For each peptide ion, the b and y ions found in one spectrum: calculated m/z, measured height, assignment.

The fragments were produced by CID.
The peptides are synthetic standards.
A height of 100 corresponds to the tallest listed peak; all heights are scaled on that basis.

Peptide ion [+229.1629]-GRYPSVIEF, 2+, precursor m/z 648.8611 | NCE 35
566.322: 100 <b(8)(2+)>, 501.800: 31 <b(7)(2+)>, 445.258: 14 <b(6)(2+)>, 889.509: 10 <b(6)>, 1002.593: 10 <b(7)>, 395.724: 6 <b(5)(2+)>, 606.356: 4 <b(3)>, 443.293: 3 <b(2)>
594.313: 2 <y(5)>, 691.366: 2 <y(6)>, 790.441: 2 <b(5)>, 854.429: 2 <y(7)>, 1131.636: 2 <b(8)>, 408.213: 1 <y(3)>

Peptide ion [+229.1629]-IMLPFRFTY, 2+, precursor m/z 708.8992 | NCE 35
587.379: 100 <b(3)>, 1074.544: 97 <y(8)>, 830.420: 83 <y(6)>, 494.304: 64 <b(6)(2+)>, 474.295: 61 <b(2)>, 831.500: 51 <b(5)>, 343.254: 44 <b(1)>, 618.362: 40 <b(8)(2+)>
943.504: 39 <y(7)>, 567.838: 12 <b(7)(2+)>, 586.298: 10 <y(4)>, 283.129: 5 <y(2)>, 684.432: 3 <b(4)>, 430.197: 2 <y(3)>, 537.776: 2 <y(8)(2+)>, 733.367: 2 <y(5)>
987.601: 1 <b(6)>

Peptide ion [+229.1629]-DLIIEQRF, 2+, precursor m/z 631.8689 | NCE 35
813.492: 100 <b(5)>, 450.246: 89 <y(3)>, 571.365: 45 <b(3)>, 549.329: 44 <b(7)(2+)>, 684.449: 41 <b(4)>, 345.197: 29 <b(1)>, 918.541: 26 <y(7)>, 458.281: 22 <b(2)>
692.373: 14 <y(5)>, 805.457: 13 <y(6)>, 941.551: 10 <b(6)>, 579.289: 5 <y(4)>, 459.774: 4 <y(7)(2+)>, 322.187: 2 <y(2)>

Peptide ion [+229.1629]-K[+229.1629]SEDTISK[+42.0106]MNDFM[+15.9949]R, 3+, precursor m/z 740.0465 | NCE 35
875.458: 100 <b(11)(2+)>, 459.768: 77 <b(4)(2+)>, 566.834: 35 <b(6)(2+)>, 695.403: 30 <b(8)(2+)>, 510.292: 29 <b(5)(2+)>, 1022.510: 22 <b(13)(2+)>, 999.439: 21 <y(7)>, 469.223: 19 <y(3)>
402.255: 14 <b(3)(2+)>, 610.350: 13 <b(7)(2+)>, 698.293: 12 <y(5)>, 817.945: 11 <b(10)(2+)>, 1086.471: 11 <y(8)>, 829.333: 9 <y(6)>, 948.992: 9 <b(12)(2+)>, 1300.602: 9 <y(10)>
708.318: 8 <y(11)(2+)>, 760.923: 8 <b(9)(2+)>, 918.530: 6 <b(4)>, 1132.661: 6 <b(6)>, 584.250: 5 <y(4)>, 1019.577: 4 <b(5)>, 1219.693: 3 <b(7)>, 294.218: 2 <b(1)(2+)>
337.734: 2 <b(2)(2+)>, 587.428: 2 <b(1)>, 600.281: 2 <y(9)(2+)>, 674.460: 2 <b(2)>, 803.503: 2 <b(3)>, 500.223: 1 <y(7)(2+)>, 543.739: 1 <y(8)(2+)>, 1199.555: 1 <y(9)>
1415.629: 1 <y(11)>

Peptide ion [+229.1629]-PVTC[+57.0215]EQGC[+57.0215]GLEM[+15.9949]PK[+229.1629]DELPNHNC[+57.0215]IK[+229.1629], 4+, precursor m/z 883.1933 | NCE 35
862.767: 100 <y(18)(3+)>, 612.840: 29 <y(8)(2+)>, 1153.547: 29 <b(16)(2+)>, 556.298: 25 <y(7)(2+)>, 763.433: 21 <y(4)>, 962.030: 21 <y(12)(2+)>, 376.276: 18 <y(1)>, 649.390: 18 <y(3)>
1210.089: 18 <b(17)(2+)>, 450.750: 11 <y(5)(2+)>, 489.360: 11 <y(2)>, 677.361: 11 <y(9)(2+)>, 816.412: 11 <b(5)>, 1014.535: 11 <y(6)>, 1035.547: 11 <y(13)(2+)>, 1089.026: 11 <b(15)(2+)>
1315.637: 11 <b(19)(2+)>, 426.291: 7 <b(2)>, 687.370: 7 <b(4)>, 843.760: 7 <y(17)(3+)>, 900.492: 7 <y(5)>, 923.113: 7 <b(20)(3+)>, 944.471: 7 <b(6)>, 1001.492: 7 <b(7)>
1031.512: 7 <b(14)(2+)>, 1052.166: 7 <b(23)(3+)>, 1111.588: 7 <y(7)>, 490.252: 4 <y(10)(3+)>, 527.339: 4 <b(3)>, 641.689: 4 <y(12)(3+)>, 734.874: 4 <y(10)(2+)>, 913.503: 4 <y(11)(2+)>
1100.069: 4 <y(14)(2+)>, 1161.523: 4 <b(8)>, 1218.544: 4 <b(9)>, 1460.671: 4 <b(11)>

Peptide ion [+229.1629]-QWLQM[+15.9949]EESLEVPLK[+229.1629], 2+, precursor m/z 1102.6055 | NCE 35
586.413: 100 <y(3)>, 1618.798: 38 <b(11)>, 685.481: 29 <y(4)>, 1061.529: 29 <b(6)>, 1519.730: 24 <b(10)>, 376.276: 19 <y(1)>, 785.451: 19 <b(4)>, 657.392: 14 <b(3)>
1014.640: 14 <y(7)>, 544.308: 10 <b(2)>, 814.524: 10 <y(5)>, 1143.682: 10 <y(8)>, 1190.571: 10 <b(7)>, 1390.687: 10 <b(9)>, 358.229: 5 <b(1)>, 927.608: 5 <y(6)>
932.486: 5 <b(5)>, 1272.725: 5 <y(9)>

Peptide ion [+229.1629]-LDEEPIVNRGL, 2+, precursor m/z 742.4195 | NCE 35
716.366: 100 <b(4)>, 768.473: 98 <y(7)>, 458.281: 95 <b(2)>, 1026.558: 87 <y(9)>, 926.503: 45 <b(6)>, 587.324: 40 <b(3)>, 648.361: 35 <b(9)(2+)>, 459.267: 29 <y(4)>
897.515: 29 <y(8)>, 1141.585: 29 <y(10)>, 1025.572: 28 <b(7)>, 676.872: 27 <b(10)(2+)>, 343.254: 18 <b(1)>, 558.336: 9 <y(5)>, 813.419: 9 <b(5)>, 1139.615: 9 <b(8)>
345.224: 3 <y(3)>, 571.296: 2 <y(10)(2+)>, 671.420: 2 <y(6)>, 336.214: 1 <y(6)(2+)>

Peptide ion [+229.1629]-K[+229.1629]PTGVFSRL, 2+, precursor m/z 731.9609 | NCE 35
876.494: 100 <y(8)>, 666.414: 96 <b(8)(2+)>, 587.428: 81 <b(1)>, 588.363: 19 <b(7)(2+)>, 544.847: 13 <b(6)(2+)>, 941.618: 7 <b(5)>, 1088.687: 7 <b(6)>, 471.313: 6 <b(5)(2+)>
678.393: 5 <y(6)>, 522.303: 4 <y(4)>, 785.529: 4 <b(3)>, 842.550: 3 <b(4)>, 1175.719: 3 <b(7)>, 421.779: 2 <b(4)(2+)>, 621.372: 2 <y(5)>, 779.441: 2 <y(7)>
288.203: 1 <y(2)>, 375.235: 1 <y(3)>, 684.481: 1 <b(2)>

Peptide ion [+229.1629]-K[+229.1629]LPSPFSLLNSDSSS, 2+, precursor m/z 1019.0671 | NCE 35
879.514: 100 <b(12)(2+)>, 966.546: 58 <b(14)(2+)>, 721.463: 46 <b(9)(2+)>, 923.030: 44 <b(13)(2+)>, 664.921: 34 <b(8)(2+)>, 778.484: 32 <b(10)(2+)>, 700.512: 30 <b(2)>, 587.428: 27 <b(1)>
884.597: 25 <b(4)>, 1441.918: 21 <b(9)>, 608.379: 18 <b(7)(2+)>, 1328.834: 17 <b(8)>, 1337.622: 16 <y(13)>, 1128.718: 15 <b(6)>, 822.384: 13 <y(8)>, 1153.537: 13 <y(11)>
822.000: 12 <b(11)(2+)>, 909.416: 12 <y(9)>, 981.650: 11 <b(5)>, 1450.706: 10 <y(14)>, 1215.750: 8 <b(7)>, 709.300: 6 <y(7)>, 797.565: 5 <b(3)>, 1555.961: 4 <b(10)>
482.173: 2 <y(5)>, 596.216: 2 <y(6)>, 1056.484: 2 <y(10)>, 395.141: 1 <y(4)>

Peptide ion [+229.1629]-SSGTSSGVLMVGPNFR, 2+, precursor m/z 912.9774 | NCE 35
590.305: 100 <y(5)>, 892.457: 100 <b(8)>, 1005.541: 96 <b(9)>, 1235.650: 93 <b(11)>, 1136.582: 89 <b(10)>, 820.413: 58 <y(7)>, 933.497: 53 <y(8)>, 689.373: 52 <y(6)>
793.389: 47 <b(7)>, 1089.587: 41 <y(10)>, 1508.753: 36 <y(15)>, 1263.651: 35 <y(12)>, 1176.619: 33 <y(11)>, 1421.721: 30 <y(14)>, 1292.672: 27 <b(12)>, 562.303: 25 <b(4)>
736.367: 23 <b(6)>, 533.283: 21 <y(4)>, 649.335: 21 <b(5)>, 1032.566: 19 <y(9)>, 1650.836: 17 <b(15)>, 461.256: 15 <b(3)>, 1364.699: 14 <y(13)>, 317.202: 12 <b(1)>
404.234: 9 <b(2)>, 1503.767: 5 <b(14)>, 322.187: 4 <y(2)>, 516.787: 4 <y(9)(2+)>, 545.297: 2 <y(10)(2+)>, 436.230: 1 <y(3)>, 632.329: 1 <y(12)(2+)>, 1389.724: 1 <b(13)>

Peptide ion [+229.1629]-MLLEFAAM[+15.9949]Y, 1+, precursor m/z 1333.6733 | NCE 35
1005.564: 100 <b(7)>, 934.527: 84 <b(6)>, 863.490: 56 <b(5)>, 1152.599: 55 <b(8)>, 716.421: 49 <b(4)>, 587.379: 17 <b(3)>, 474.295: 10 <b(2)>, 973.470: 1 <y(8)>

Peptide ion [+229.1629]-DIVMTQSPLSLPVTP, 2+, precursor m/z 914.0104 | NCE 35
1414.781: 100 <b(11)>, 413.239: 33 <y(4)>, 1004.528: 13 <b(7)>, 688.390: 8 <b(4)>, 917.496: 6 <b(6)>, 1301.697: 6 <b(10)>, 1610.902: 6 <b(13)>, 823.492: 5 <y(8)>
1214.665: 5 <b(9)>, 557.350: 4 <b(3)>, 526.324: 3 <y(5)>, 789.438: 3 <b(5)>, 1139.631: 3 <y(11)>, 458.281: 2 <b(2)>, 1270.671: 1 <y(12)>

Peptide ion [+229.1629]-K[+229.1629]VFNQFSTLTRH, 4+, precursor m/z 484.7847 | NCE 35
538.337: 100 <b(5)(2+)>, 594.354: 67 <b(11)(3+)>, 714.389: 35 <y(6)>, 611.871: 34 <b(6)(2+)>, 413.226: 23 <y(3)>, 627.357: 22 <y(5)>, 526.310: 20 <y(4)>, 474.308: 18 <b(4)(2+)>
655.387: 14 <b(7)(2+)>, 431.233: 11 <y(7)(2+)>, 156.077: 9 <y(1)>, 417.286: 9 <b(3)(2+)>, 343.752: 8 <b(2)(2+)>, 705.911: 8 <b(8)(2+)>, 357.698: 7 <y(6)(2+)>, 417.547: 5 <y(10)(3+)>
314.182: 4 <y(5)(2+)>, 263.658: 3 <y(4)(2+)>, 861.458: 3 <y(7)>, 294.218: 2 <b(1)(2+)>, 312.178: 2 <y(2)>, 450.570: 2 <y(11)(3+)>, 812.977: 2 <b(10)(2+)>, 552.283: 1 <y(9)(2+)>
587.428: 1 <b(1)>, 625.817: 1 <y(10)(2+)>, 675.352: 1 <y(11)(2+)>, 762.453: 1 <b(9)(2+)>

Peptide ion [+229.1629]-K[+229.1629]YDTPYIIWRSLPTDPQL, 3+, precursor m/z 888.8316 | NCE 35
1154.641: 100 <b(15)(2+)>, 998.077: 46 <b(12)(2+)>, 670.341: 33 <y(6)>, 433.263: 31 <b(3)(2+)>, 357.213: 11 <y(3)>, 1097.127: 11 <b(14)(2+)>, 726.929: 8 <b(8)(2+)>, 898.019: 8 <b(10)(2+)>
941.535: 8 <b(11)(2+)>, 613.845: 7 <b(6)(2+)>, 865.518: 7 <b(3)>, 1203.167: 5 <b(16)(2+)>, 483.787: 3 <b(4)(2+)>, 783.425: 3 <y(7)>, 870.457: 3 <y(8)>, 966.566: 3 <b(4)>
1212.637: 3 <y(10)>, 1325.721: 3 <y(11)>, 1799.969: 3 <y(15)>, 472.240: 2 <y(4)>, 587.428: 2 <b(1)>, 1026.558: 2 <y(9)>, 1046.603: 2 <b(13)(2+)>